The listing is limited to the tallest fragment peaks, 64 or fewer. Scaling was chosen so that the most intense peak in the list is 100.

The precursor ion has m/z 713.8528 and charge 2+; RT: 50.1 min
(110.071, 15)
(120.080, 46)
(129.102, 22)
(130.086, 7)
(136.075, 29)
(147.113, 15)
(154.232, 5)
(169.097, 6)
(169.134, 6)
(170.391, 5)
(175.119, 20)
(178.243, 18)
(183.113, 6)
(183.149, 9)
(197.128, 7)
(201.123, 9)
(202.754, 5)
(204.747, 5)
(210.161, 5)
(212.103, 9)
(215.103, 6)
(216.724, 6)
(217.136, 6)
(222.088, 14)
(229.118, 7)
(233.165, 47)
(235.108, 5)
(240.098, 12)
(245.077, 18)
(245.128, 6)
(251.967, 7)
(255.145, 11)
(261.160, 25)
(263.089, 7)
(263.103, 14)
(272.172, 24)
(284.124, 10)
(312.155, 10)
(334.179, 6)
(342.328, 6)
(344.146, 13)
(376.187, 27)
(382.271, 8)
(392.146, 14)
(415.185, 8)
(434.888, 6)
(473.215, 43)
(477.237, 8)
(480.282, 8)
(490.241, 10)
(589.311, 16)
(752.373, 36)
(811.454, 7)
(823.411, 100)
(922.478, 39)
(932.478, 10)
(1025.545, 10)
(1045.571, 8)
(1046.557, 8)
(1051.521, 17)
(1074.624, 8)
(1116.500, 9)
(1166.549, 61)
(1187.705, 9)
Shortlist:
1. LFDEVAYVW[Dioxidation]PR 0.90
Mods: dioxidation on W9
Matched intensity: 66%
Cleavages seen: 9 of 10
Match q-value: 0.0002
Measured neutral mass: 1425.691 Da
Order not fixed by the main ion series: L1-F2
Fragment ions: y1+ = 175.119, y2+ = 272.172, y3+ = 490.241, y4+ = 589.311, y5+ = 752.373, y6+ = 823.411, y7+ = 922.478, y8+ = 1051.521, y9+ = 1166.549, b2+ = 261.160, b3+ = 376.187, y2-NH3+ = 255.145, y3-NH3+ = 473.215, a2+ = 233.165, internal-EV-CO = 201.123, internal-EV = 229.118, internal-AY = 235.108, internal-DE = 245.077, internal-FD = 263.103, internal-VAY = 334.179, internal-DEV = 344.146, internal-FDE = 392.146, internal-DEVA = 415.185, F immonium = 120.080, Y immonium = 136.075

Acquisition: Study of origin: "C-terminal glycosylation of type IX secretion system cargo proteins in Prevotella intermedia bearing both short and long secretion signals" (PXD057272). Species of origin: Prevotella intermedia ATCC 25611 = DSM 20706. Sample conditions: strain: ATCC 25611; medium: brain-heart infusion and tryptic soy broth with hemin, vitamin K and cysteine; time: 24 h growth. The digesting enzyme was trypsin. The data come from Orbitrap Fusion Lumos.